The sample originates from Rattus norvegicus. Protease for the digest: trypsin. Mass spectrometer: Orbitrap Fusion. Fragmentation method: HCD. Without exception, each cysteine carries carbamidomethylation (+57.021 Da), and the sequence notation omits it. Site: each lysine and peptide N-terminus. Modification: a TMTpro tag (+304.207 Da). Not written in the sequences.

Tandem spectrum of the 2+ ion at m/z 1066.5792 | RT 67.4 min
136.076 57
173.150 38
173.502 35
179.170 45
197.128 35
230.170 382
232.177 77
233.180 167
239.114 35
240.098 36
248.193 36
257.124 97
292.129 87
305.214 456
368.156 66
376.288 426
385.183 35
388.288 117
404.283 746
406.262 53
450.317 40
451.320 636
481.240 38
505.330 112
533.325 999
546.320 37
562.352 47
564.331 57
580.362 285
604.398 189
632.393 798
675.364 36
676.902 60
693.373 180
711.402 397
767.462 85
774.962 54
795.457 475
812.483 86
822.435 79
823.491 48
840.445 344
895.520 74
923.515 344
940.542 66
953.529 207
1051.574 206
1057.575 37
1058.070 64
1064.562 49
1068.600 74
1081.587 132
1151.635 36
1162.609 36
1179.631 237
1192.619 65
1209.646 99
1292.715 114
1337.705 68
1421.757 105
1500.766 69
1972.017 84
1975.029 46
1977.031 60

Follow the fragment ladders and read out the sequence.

The 2+ precursor ion, m/z 1066.5792, has neutral mass 2131.144 Da.

y ladder, read from the C-terminal end, beginning with water plus a proton (19.018):
y1 451.320: +432.302 = K(+304.21)
y2 580.362: +129.042 = E
y3 711.402: +131.040 = M
y4 840.445: +129.043 = E
y5 953.529: +113.084 = L/I
y6 1081.587: +128.058 = Q
y7 1209.646: +128.059 = Q
y8 1337.705: +128.059 = Q
y9 1500.766: +163.061 = Y
Final y -> MH+: 631.39 = a stretch that the mass alone does not identify

For the b series, read from the N-terminus and start from a proton (1.007):
b1 404.283: +403.276 = V with the terminal +304.21
b2 533.325: +129.042 = E
b3 632.393: +99.068 = V
b4 795.457: +163.064 = Y
b5 923.515: +128.058 = Q
b6 1051.574: +128.059 = Q
b7 1179.631: +128.057 = Q
b8 1292.715: +113.084 = L/I
b9 1421.757: +129.042 = E
How far from the last b ion to MH+ minus water? 692.38 = a stretch that the mass alone does not identify

For the matched peptide, VEVYQQQIEMEK, the calculated mass is 2131.148 Da. The mass differences alone cannot distinguish L from I.

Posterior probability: 0.99
Fragment ions: 451.320 y1 | 580.362 y2 | 711.402 y3 | 840.445 y4 | 953.529 y5 | 1081.587 y6 | 1209.646 y7 | 1337.705 y8 | 1500.766 y9 | 404.283 b1 | 533.325 b2 | 632.393 b3 | 795.457 b4 | 923.515 b5 | 1051.574 b6 | 1179.631 b7 | 1292.715 b8 | 1421.757 b9 | 562.352 y2-H2O | 822.435 y4-H2O | 1064.562 y6-NH3 | 1192.619 y7-NH3 | 1162.609 b7-NH3 | 376.288 a1 | 505.330 a2 | 604.398 a3 | 767.462 a4 | 895.520 a5 | 1151.635 a7 | 1057.575 p-H2O++ | 1058.070 p-NH3++ | 257.124 int. QQ | 292.129 int. YQ | 385.183 int. QQQ | 136.076 immonium Y | 305.214 whole tag